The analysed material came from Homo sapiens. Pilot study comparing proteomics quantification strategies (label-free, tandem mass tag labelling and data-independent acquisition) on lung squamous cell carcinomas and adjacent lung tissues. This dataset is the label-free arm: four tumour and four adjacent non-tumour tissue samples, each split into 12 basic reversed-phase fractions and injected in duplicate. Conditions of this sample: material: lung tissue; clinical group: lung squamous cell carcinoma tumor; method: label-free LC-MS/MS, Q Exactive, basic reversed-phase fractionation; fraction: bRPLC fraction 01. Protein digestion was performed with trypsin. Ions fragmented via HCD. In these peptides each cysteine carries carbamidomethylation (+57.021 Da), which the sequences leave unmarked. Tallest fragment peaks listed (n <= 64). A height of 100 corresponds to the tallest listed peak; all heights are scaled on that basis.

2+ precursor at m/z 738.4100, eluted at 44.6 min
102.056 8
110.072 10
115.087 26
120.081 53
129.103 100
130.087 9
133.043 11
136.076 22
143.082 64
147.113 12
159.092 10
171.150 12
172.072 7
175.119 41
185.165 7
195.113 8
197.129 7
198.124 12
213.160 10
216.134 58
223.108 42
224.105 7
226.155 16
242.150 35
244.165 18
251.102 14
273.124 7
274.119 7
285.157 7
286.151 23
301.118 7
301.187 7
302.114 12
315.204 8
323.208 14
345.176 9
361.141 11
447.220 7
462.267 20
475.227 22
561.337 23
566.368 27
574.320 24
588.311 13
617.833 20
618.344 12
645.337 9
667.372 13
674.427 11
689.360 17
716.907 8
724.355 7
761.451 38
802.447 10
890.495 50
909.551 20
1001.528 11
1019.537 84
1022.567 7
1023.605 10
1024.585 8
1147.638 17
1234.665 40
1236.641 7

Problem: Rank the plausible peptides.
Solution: (carb)-VVSKEESIVSSLR (0.99)

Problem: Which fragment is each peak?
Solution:
- 1019.537: y9
- 143.082: b1
- 216.134: int. SK
- 890.495: y8
- 175.119: y1
- 1234.665: y11
- 761.451: y7
- 242.150: b2
- 115.087: a1
- 574.320: y10^2+
- 561.337: y5
- 462.267: y4
- 617.833: y11^2+
- 1147.638: y10
- 667.372: y12^2+
- 198.124: int. SK-H2O
- 674.427: y6
- 1001.528: y9-H2O
- 213.160: int. IV
- 345.176: int. SKE
- 315.204: int. VSK
- 102.056: imm. E
- 185.165: int. IV-CO
- 301.187: a3

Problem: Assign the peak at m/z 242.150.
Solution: The annotation at m/z 242.150 is b2, which stands for the first 2 residues (VV), charge 1+.

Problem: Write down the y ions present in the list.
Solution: y1, y4, y5, y6, y7, y8, y9, y10, y11 and y12.

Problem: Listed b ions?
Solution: b1 and b2.

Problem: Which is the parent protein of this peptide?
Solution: ADP-ribosylation factor GTPase-activating protein 3 (ARFGAP3, Q9NP61), residues 264 to 276.